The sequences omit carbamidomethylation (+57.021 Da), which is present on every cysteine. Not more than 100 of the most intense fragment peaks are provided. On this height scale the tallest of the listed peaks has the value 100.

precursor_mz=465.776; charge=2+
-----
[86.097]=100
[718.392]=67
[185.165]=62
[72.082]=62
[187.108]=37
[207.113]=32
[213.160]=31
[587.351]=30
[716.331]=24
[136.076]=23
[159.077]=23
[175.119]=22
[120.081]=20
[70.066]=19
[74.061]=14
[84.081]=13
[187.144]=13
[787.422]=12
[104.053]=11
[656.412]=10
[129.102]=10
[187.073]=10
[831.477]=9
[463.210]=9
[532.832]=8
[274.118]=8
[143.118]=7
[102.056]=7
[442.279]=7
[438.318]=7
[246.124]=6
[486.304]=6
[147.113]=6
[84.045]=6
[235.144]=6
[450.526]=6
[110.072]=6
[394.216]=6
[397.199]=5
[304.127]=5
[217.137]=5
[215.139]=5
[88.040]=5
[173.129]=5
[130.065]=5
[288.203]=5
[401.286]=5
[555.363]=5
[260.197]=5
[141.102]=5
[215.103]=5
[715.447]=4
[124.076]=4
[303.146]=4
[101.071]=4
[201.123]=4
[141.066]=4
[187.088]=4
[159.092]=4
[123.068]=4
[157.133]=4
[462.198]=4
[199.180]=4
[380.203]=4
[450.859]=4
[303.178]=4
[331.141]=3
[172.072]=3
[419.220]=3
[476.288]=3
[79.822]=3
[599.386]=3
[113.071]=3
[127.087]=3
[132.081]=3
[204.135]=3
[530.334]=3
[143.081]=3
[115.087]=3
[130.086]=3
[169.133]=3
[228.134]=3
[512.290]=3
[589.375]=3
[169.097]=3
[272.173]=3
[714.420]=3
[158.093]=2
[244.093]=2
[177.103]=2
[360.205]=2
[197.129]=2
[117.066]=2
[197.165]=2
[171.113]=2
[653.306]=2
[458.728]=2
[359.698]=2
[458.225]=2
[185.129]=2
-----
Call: VLMGELIR
Confidence: 99%
Calculated mass: 929.5368 Da | Matched intensity: 47% | Backbone bonds with an ion: 7 of 7 | Neutral mass: 929.537 Da | Residues the ladder does not order: none
Annotated peaks: 72.082 -> Imm-V; 84.045 -> Imm-E-H2O; 86.097 -> Imm-L/I; 102.056 -> Imm-E; 104.053 -> Imm-M; 158.093 -> y1-NH3; 159.077 -> int. GE-CO; 175.119 -> y1; 185.165 -> a2; 187.073 -> int. GE; 213.160 -> b2; 288.203 -> y2; 359.698 -> y6(2+); 401.286 -> y3; 530.334 -> y4; 587.351 -> y5; 718.392 -> y6; 831.477 -> y7

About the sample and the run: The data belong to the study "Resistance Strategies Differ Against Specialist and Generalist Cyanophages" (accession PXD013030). Conditions of this sample: organism: Synechococcus; treatment: cyanophage infection. Protein digestion was performed with trypsin. Acquisition details: instrument Q Exactive, fragmentation HCD.